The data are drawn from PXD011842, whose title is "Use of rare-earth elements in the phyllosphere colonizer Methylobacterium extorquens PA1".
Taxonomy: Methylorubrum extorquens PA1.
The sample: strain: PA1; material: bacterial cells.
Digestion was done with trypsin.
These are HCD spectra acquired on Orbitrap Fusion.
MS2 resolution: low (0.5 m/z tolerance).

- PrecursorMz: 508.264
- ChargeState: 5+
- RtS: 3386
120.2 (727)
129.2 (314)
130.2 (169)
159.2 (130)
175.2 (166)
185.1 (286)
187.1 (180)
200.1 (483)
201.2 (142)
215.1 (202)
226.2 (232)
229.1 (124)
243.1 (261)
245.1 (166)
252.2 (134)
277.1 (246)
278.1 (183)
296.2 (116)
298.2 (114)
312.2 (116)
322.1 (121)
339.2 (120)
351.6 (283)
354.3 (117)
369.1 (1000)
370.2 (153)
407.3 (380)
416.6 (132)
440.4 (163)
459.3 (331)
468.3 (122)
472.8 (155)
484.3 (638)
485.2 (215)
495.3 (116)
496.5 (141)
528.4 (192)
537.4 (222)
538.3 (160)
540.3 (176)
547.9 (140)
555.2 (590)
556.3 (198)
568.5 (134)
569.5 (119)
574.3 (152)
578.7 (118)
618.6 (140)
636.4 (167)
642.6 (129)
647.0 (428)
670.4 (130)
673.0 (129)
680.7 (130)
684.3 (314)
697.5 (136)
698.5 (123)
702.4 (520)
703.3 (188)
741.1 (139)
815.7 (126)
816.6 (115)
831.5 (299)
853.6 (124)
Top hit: NLKWQNIKPQVDEIEFADGHR
Probability: 98%
Next best: none
Modified residues: none
Elemental formula: C113H173N33O34
Monoisotopic mass: 2536.2823 Da
Share of listed intensity explained: 40%
Cleavages seen: 8 of 20
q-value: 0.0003
Source protein: Adenosylhomocysteinase (ahcY, A9VYP7)
Species: Methylorubrum extorquens
Observed mass: 2536.284 Da
Residues whose order the peaks leave open: N1-Q5, N6-I14
Peak assignments: [(120.2, "imm(F)"), (159.2, "imm(W)"), (175.2, "y1"), (200.1, "a2"), (312.2, "y2"), (369.1, "y3"), (370.2, "y3 13C"), (472.8, "y12+++ or y8++"), (484.3, "y4"), (485.2, "y4 13C"), (555.2, "y5"), (556.3, "y5 13C"), (670.4, "b5"), (702.4, "y6"), (703.3, "y6 13C"), (831.5, "y7")]